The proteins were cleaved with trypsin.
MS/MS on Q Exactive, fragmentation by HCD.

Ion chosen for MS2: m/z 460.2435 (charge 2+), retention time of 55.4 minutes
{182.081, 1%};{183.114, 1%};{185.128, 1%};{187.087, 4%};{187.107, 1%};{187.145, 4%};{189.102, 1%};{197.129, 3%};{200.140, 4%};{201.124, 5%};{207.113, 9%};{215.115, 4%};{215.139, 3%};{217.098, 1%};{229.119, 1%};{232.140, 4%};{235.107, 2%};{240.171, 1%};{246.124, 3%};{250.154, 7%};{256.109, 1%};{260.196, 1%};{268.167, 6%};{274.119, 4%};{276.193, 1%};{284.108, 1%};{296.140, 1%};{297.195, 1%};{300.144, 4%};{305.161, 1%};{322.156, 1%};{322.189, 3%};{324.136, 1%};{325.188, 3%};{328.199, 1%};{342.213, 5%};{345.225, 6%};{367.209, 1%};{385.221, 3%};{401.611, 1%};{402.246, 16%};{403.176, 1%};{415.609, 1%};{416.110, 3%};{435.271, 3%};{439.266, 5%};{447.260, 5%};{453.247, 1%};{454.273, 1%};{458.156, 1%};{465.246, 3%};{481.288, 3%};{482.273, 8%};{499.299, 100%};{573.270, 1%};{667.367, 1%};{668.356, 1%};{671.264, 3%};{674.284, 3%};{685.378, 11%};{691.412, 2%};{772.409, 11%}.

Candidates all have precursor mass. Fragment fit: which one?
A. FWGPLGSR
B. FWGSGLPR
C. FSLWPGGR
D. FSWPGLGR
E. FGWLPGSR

D: FSWPGLGR.

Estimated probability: 0.98
Assignments:
232.140 → y2
345.225 → y3
402.246 → y4
499.299 → y5
250.154 → y5^2
685.378 → y6
772.409 → y7
235.107 → b2
215.115 → y2-NH3
328.199 → y3-NH3
385.221 → y4-NH3
482.273 → y5-NH3
668.356 → y6-NH3
217.098 → b2-H2O
403.176 → b3-H2O
207.113 → a2
246.124 → int(SW-CO)
256.109 → int(SW-H2O)
268.167 → int(PGL)
274.119 → int(SW)
325.188 → int(PGLG)